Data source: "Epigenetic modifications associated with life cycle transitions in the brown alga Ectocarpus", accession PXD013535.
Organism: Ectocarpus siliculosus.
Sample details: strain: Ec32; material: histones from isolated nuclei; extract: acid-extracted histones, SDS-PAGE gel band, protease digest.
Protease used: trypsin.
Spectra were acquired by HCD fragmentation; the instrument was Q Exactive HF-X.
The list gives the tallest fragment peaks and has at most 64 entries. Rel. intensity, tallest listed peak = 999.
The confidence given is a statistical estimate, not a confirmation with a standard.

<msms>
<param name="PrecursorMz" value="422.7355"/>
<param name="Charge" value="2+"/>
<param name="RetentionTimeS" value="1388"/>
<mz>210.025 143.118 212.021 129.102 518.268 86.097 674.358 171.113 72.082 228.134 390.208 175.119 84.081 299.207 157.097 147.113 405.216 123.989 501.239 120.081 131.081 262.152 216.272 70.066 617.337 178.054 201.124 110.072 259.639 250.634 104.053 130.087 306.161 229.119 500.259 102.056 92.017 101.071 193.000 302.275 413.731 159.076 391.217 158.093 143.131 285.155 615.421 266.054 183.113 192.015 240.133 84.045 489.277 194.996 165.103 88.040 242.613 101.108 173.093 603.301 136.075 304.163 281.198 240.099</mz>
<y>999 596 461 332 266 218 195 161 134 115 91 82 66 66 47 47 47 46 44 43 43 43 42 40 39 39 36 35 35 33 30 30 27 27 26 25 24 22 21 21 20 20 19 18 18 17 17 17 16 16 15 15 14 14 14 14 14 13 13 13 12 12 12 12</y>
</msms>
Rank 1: GLGVQQSR
How sure: near certain
Also possible: -
Mods: none; Theoretical neutral mass: 843.4563 Da; Intensity explained: 50%; Backbone bonds with an ion: 6 of 7; Protein: Cyclin-dependent kinases regulatory subunit (Esi_0085_0076, D7G7T5)
What each peak is:
- 143.118: a2+
- 129.102: int GV-CO
- 518.268: y4+
- 86.097: imm(L/I)
- 674.358: y6+
- 171.113: b2+
- 72.082: imm(V)
- 228.134: b3+
- 390.208: y3+
- 175.119: y1+
- 157.097: int GV
- 501.239: y4-NH3+
- 262.152: y2+
- 617.337: y5+
- 259.639: y4++
- 250.634: y4-H2O++
- 500.259: y4-H2O+
- 101.071: imm(Q)
- 413.731: p-H2O++
- 158.093: y1-NH3+
- 285.155: int GVQ
- 84.045: imm(Q-NH3)